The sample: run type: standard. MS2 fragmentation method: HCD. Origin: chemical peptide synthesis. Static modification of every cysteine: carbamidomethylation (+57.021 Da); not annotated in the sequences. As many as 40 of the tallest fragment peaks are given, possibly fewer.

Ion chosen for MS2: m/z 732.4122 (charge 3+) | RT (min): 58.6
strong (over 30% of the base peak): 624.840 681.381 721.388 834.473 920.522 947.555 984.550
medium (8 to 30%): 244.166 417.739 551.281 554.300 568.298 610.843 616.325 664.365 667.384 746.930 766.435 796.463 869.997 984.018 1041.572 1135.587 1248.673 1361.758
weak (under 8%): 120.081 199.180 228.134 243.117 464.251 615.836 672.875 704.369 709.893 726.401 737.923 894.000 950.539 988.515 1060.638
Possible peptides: {"INQTFVREFILLGLSGYPK": "firm"}
PTMs: none; Elemental formula: C104H163N25O27; Error: -0.1 ppm; Intensity explained: 87%; Backbone bonds with an ion: 15 of 18; Precursor neutral mass: 2194.215 Da
Annotated peaks:
mz,ion
120.081,imm(F)
228.134,b2
244.166,y2
417.739,y8 2+
464.251,y4
551.281,y5
568.298,b9 2+
615.836,b10-H2O 2+
616.325,b10-NH3 2+
624.840,b10 2+
664.365,y6
672.875,b11-NH3 2+
681.381,b11 2+
721.388,y7
726.401,precursor-H2O 3+
737.923,b12 2+
746.930,y13 2+
766.435,b13 2+
796.463,y14 2+
834.473,y8
869.997,y15 2+
920.522,y16 2+
947.555,y9
984.550,y17 2+
988.515,b8
1041.572,y18 2+
1060.638,y10
1135.587,b9
1248.673,b10
1361.758,b11